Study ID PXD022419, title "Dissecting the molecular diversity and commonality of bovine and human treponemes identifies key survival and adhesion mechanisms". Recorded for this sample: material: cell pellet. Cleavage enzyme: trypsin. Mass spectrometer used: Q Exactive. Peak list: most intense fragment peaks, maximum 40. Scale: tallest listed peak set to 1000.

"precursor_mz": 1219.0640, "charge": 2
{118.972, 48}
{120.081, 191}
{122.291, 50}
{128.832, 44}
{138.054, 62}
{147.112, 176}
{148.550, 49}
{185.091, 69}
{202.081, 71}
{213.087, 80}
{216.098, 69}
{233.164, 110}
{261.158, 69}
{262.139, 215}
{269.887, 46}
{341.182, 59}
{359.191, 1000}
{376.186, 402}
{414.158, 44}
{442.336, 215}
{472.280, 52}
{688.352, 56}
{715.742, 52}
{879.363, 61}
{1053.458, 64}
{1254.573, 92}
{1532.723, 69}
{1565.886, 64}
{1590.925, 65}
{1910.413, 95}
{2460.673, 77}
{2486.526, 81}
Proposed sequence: IFDMNSNTFISYTTNSEIPDK
Assignment confidence: 0.90
PTMs: none; Chemical formula: C107H161N25O38S; Theoretical neutral mass: 2436.1155 Da; Observed mass: 2436.113 Da; Residues whose order the peaks leave open: I1-F2, M4-I10, S11-N15, S16-E17
Ions assigned: 120.081 is imm F, 147.112 is y1, 185.091 is int. PD-CO, 202.081 is int. NS, 213.087 is int. PD, 216.098 is int. NT, 233.164 is a2, 261.158 is b2, 262.139 is y2, 341.182 is y3-H2O, 359.191 is y3, 376.186 is b3, 472.280 is y4, 688.352 is y6, 1254.573 is y11